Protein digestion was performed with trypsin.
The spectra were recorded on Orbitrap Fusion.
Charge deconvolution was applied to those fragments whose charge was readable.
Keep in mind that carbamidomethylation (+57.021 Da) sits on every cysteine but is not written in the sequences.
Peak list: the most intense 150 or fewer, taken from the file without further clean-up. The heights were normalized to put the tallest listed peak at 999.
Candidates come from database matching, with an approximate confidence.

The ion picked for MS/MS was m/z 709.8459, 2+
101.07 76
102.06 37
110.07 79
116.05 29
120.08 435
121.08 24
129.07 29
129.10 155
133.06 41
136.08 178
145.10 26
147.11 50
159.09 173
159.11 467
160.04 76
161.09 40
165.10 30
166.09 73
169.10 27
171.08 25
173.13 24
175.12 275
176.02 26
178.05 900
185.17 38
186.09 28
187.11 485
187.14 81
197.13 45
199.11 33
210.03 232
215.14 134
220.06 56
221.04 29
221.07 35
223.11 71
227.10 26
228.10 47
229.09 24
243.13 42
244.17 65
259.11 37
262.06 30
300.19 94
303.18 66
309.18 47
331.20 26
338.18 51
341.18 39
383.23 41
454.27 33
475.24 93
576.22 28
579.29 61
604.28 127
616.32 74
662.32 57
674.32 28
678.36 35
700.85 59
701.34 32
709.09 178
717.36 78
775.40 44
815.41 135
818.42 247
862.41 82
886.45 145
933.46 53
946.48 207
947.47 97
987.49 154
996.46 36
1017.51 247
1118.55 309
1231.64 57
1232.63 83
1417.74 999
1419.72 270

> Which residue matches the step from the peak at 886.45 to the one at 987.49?
Observed 101.04, residue mass 101.05, matched to threonine (T).

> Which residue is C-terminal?
Arginine, i.e. R.

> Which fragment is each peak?
y1 +R (175.12), y2 +Q (303.18), y4 +FE (579.29), y5 +V (678.36), y6 +H (815.41), y7 +A (886.45), y8 +T (987.49), b6 (604.28), b2-18 (171.08), b3-18 (228.10), a2 (161.09), parent-17^2 (701.34), Imm-Q (101.07), Imm-E (102.06), Imm-H (110.07), Imm-F (120.08), Imm-W (159.09), Imm-F+i (121.08)

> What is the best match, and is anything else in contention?
#1 TSGWTAHVFEQR (prob. 99%)

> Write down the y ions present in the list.
y1, y2, y4, y5, y6, y7 and y8.